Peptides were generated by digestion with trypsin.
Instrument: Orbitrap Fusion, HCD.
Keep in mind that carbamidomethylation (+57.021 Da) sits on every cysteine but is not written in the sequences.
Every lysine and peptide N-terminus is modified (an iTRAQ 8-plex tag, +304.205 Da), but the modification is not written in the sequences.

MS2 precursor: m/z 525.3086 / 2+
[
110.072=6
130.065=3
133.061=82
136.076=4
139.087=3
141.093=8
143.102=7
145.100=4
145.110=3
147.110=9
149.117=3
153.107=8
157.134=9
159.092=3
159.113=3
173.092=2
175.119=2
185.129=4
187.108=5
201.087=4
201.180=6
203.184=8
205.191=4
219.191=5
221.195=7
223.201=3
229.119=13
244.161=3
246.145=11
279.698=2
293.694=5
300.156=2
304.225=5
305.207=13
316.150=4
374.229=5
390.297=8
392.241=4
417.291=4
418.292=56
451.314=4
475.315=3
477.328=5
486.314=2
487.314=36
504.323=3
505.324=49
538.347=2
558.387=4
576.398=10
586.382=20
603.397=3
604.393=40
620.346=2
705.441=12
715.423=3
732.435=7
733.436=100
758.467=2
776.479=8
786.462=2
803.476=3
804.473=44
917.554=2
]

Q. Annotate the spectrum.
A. y1 at 133.06; y2 at 246.15; b1 at 418.29; b2 at 505.32; b3 at 604.39; b4 at 733.44; b5 at 804.47; b6 at 917.55; y2-NH3 at 229.12; y3-NH3 at 300.16; b2-H2O at 487.31; b3-H2O at 586.38; b4-H2O at 715.42; b5-H2O at 786.46; a1 at 390.30; a2 at 477.33; a3 at 576.40; a4 at 705.44; a5 at 776.48; int AL-CO at 157.13; int SV-CO at 159.11; int EA-CO at 173.09; int AL at 185.13; int SV at 187.11; int EA at 201.09; int SVE at 316.15

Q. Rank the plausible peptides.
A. LSVEALN
Confidence in the match: secure, 98%

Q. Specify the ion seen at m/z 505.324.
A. m/z 505.324 is due to b2, that is, the first 2 residues (LS), charge 1+.

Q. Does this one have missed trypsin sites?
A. The peptide contains none.